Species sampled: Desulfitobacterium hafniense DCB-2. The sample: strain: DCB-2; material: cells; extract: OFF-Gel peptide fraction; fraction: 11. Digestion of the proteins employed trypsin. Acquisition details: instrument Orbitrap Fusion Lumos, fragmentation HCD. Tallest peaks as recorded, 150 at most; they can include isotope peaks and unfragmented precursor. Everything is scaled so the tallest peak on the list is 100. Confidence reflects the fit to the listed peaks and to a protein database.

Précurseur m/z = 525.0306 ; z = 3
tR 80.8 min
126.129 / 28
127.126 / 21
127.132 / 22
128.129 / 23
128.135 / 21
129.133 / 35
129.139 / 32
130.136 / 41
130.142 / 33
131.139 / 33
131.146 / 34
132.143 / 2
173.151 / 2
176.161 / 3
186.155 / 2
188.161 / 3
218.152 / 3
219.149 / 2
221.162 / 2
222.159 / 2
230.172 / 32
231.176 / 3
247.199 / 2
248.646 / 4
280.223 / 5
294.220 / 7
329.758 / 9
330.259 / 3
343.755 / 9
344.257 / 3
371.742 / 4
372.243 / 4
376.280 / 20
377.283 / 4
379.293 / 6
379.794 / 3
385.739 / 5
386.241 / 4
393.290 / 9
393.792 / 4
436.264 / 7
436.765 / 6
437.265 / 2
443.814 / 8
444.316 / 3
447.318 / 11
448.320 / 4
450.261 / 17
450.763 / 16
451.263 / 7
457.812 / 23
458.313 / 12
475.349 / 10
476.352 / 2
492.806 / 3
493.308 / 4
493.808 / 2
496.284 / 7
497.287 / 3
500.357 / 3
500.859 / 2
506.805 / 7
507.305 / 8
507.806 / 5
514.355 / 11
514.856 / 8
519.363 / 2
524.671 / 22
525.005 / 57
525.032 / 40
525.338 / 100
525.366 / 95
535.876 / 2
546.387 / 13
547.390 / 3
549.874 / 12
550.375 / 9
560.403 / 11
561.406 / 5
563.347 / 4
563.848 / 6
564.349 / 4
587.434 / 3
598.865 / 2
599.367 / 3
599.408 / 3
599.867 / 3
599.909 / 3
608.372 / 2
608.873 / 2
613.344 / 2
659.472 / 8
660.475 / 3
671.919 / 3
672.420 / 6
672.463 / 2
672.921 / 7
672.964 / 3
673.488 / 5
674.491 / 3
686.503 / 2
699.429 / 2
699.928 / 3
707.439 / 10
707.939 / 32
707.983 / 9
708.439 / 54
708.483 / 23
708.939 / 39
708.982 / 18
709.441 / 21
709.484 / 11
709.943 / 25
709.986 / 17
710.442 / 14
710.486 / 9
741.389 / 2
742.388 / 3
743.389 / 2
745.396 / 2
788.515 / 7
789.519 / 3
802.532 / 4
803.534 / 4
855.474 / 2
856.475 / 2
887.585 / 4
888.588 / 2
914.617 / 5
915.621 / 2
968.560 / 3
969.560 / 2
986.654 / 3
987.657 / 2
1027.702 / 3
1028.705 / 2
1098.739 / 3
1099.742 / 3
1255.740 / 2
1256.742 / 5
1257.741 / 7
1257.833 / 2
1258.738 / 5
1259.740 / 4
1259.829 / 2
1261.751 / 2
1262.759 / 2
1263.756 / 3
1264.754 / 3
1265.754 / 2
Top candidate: [TMT6plex]-K[TMT6plex]VVELAVK[TMT6plex], 99%
Elemental formula: C65[13C]12H136N13[15N]3O17 | Calculated monoisotopic mass: 1572.0583 Da | Error: +7.4 ppm | Matched intensity: 41% | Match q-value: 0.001 | Organism: Desulfitobacterium hafniense | Measured neutral mass: 1572.070 Da | Order taken from the database: none
Fragment annotation: y1 (376.280) | y2 (475.349) | y3 (546.387) | y4 (659.472) | y5 (788.515) | y6 (887.585) | y7 (986.654) | b1 (587.434) | b1++ (294.220) | b2 (686.503) | b2++ (343.755) | b3++ (393.290) | b4 (914.617) | b4++ (457.812) | b5 (1027.702) | b5++ (514.355) | b6 (1098.739) | b6++ (549.874) | b7++ (599.408) | precursor+++ (525.032) | intact tag (230.172) | reporter (126.129) | reporter (127.126) | reporter (127.132) | reporter (128.129) | reporter (128.135) | reporter (129.133) | reporter (129.139) | reporter (130.136) | reporter (130.142) | reporter (131.139) | reporter (131.146) | reporter iso1 (132.143) | intact tag iso1 (231.176) | b2++ iso1 (344.257) | y1 iso1 (377.283) | b3++ iso1 (393.792) | b4++ iso1 (458.313) | y2 iso1 (476.352) | b5++ iso1 (514.856) | y3 iso1 (547.390) | b6++ iso1 (550.375) | b7++ iso1 (599.909) | y4 iso1 (660.475) | y5 iso1 (789.519) | y6 iso1 (888.588) | b4 iso1 (915.621) | y7 iso1 (987.657) | b5 iso1 (1028.705) | b6 iso1 (1099.742)